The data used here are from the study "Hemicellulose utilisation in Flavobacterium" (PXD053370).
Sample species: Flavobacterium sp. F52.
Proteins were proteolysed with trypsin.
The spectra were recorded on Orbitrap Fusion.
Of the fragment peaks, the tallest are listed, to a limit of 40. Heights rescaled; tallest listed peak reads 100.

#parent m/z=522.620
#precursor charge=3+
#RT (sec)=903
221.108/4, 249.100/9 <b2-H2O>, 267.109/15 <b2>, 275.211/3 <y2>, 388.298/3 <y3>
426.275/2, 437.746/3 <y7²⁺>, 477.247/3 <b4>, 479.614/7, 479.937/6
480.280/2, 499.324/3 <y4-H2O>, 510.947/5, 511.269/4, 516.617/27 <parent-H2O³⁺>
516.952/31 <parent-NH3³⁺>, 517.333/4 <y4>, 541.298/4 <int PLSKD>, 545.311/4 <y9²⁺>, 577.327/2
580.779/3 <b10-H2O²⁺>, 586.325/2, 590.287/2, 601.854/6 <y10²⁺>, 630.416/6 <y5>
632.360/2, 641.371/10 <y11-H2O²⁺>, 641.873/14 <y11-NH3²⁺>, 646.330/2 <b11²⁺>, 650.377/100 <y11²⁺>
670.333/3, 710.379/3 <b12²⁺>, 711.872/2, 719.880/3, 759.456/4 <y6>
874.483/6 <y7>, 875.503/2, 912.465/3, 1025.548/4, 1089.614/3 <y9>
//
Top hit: EHPLSKDELEIKK (very high, 99%)
PTMs: none
Molecular formula: C69H116N18O23
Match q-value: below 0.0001
Residues whose order the peaks leave open: E1-H2, S5-K6